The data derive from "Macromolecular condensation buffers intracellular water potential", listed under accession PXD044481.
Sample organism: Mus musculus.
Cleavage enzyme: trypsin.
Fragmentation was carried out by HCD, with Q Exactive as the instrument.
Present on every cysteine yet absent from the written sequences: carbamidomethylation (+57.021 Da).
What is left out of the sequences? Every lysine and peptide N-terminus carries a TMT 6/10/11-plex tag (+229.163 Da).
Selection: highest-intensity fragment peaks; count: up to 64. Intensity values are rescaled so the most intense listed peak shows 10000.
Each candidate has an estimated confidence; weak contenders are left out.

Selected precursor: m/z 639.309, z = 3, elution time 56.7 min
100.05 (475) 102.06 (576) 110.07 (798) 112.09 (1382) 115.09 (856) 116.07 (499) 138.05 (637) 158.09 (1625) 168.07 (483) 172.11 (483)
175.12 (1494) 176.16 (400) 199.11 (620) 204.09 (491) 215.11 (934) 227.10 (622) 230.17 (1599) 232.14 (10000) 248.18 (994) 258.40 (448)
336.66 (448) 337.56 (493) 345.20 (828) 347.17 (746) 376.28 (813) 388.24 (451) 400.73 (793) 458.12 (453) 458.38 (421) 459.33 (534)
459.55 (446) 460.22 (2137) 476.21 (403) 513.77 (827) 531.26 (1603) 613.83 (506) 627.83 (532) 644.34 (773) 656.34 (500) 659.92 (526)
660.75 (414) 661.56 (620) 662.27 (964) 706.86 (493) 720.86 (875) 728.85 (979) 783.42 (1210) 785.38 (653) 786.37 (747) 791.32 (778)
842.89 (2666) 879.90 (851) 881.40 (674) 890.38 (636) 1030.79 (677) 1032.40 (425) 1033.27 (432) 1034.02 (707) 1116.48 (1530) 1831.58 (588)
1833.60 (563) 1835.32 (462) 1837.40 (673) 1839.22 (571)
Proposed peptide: DDAIRPEVEGEEDGR
ID confidence: 99%
Next best: none found
Formula: C75[13C]4H127N22[15N]O32 | Monoisotopic mass: 1914.9122 Da | Intensity explained: 66% | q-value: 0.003 | Protein match: Aspartate--tRNA ligase, cytoplasmic (Dars1, Q922B2) | Protein positions: 157-171 | Taxon: Mus musculus | Neutral mass: 1914.905 Da | Stretches of unproven order: P6-E7
Matched peaks:
100.05 (475)(unassigned) 102.06 (576)(E immonium) 110.07 (798)(unassigned) 112.09 (1382)(R-NH3 immonium) 115.09 (856)(unassigned) 116.07 (499)(unassigned) 138.05 (637)(unassigned) 158.09 (1625)(y1-NH3) 168.07 (483)(unassigned) 172.11 (483)(unassigned)
175.12 (1494)(y1) 176.16 (400)(unassigned) 199.11 (620)(int. PE-CO) 204.09 (491)(unassigned) 215.11 (934)(y2-NH3) 227.10 (622)(int. PE) 230.17 (1599)(tag ion) 232.14 (10000)(y2) 248.18 (994)(unassigned) 258.40 (448)(unassigned)
336.66 (448)(unassigned) 337.56 (493)(unassigned) 345.20 (828)(b1) 347.17 (746)(y3) 376.28 (813)(unassigned) 388.24 (451)(unassigned) 400.73 (793)(b5²⁺) 458.12 (453)(unassigned) 458.38 (421)(unassigned) 459.33 (534)(unassigned)
459.55 (446)(unassigned) 460.22 (2137)(b2) 476.21 (403)(y4) 513.77 (827)(b7²⁺) 531.26 (1603)(b3) 613.83 (506)(unassigned) 627.83 (532)(b9²⁺) 644.34 (773)(b4) 656.34 (500)(b10²⁺) 659.92 (526)(unassigned)
660.75 (414)(unassigned) 661.56 (620)(unassigned) 662.27 (964)(y6) 706.86 (493)(unassigned) 720.86 (875)(b11²⁺) 728.85 (979)(y13²⁺) 783.42 (1210)(b5-NH3) 785.38 (653)(b12²⁺) 786.37 (747)(y14²⁺) 791.32 (778)(y7)
842.89 (2666)(b13²⁺) 879.90 (851)(unassigned) 881.40 (674)(unassigned) 890.38 (636)(y8) 1030.79 (677)(unassigned) 1032.40 (425)(unassigned) 1033.27 (432)(unassigned) 1034.02 (707)(unassigned) 1116.48 (1530)(y10) 1831.58 (588)(unassigned)
1833.60 (563)(unassigned) 1835.32 (462)(unassigned) 1837.40 (673)(unassigned) 1839.22 (571)(unassigned)